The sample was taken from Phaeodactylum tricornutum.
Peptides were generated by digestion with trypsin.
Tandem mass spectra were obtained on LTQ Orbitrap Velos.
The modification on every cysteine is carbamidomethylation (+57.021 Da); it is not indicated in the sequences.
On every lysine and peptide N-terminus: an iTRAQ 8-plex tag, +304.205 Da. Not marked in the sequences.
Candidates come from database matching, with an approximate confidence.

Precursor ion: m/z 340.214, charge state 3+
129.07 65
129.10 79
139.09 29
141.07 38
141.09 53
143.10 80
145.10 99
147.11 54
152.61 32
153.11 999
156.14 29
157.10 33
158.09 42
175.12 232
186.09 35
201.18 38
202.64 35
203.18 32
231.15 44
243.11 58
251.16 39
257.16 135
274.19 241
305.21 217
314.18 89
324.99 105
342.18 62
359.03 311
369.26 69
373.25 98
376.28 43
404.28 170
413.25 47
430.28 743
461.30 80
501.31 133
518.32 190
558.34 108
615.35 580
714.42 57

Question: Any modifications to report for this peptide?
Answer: No, none to report.

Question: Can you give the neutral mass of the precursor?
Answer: 1017.620 Da. Working: subtract the proton mass 1.00728 from the m/z, then multiply by 3.

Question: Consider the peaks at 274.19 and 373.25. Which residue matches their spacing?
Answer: Subtraction gives 99.06, which matches the residue mass of valine (V) (99.07).

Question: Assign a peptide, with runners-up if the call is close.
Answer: VGGAGVVR
Confidence: secure, 99%

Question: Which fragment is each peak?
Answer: 129.07 [int GA]; 129.10 [int GV-CO]; 157.10 [int GV]; 158.09 [y1-NH3]; 175.12 [y1]; 186.09 [int GGA]; 243.11 [int GGAG]; 251.16 [y5++]; 257.16 [y2-NH3]; 274.19 [y2]; 373.25 [y3]; 376.28 [a1]; 404.28 [b1]; 413.25 [y4-NH3]; 430.28 [y4]; 461.30 [b2]; 501.31 [y5]; 518.32 [b3]; 558.34 [y6]; 615.35 [y7]

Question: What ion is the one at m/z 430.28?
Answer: Ion y4 is the peak at m/z 430.28: the last 4 residues (GVVR), charge 1+.

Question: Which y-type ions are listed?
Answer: y1, y2, y3, y4, y5, y6 and y7.

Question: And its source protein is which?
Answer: Small ribosomal subunit protein uS7 domain-containing protein (PHATRDRAFT_29097, B7G544), residues 149 to 156.

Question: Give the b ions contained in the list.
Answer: b1, b2 and b3.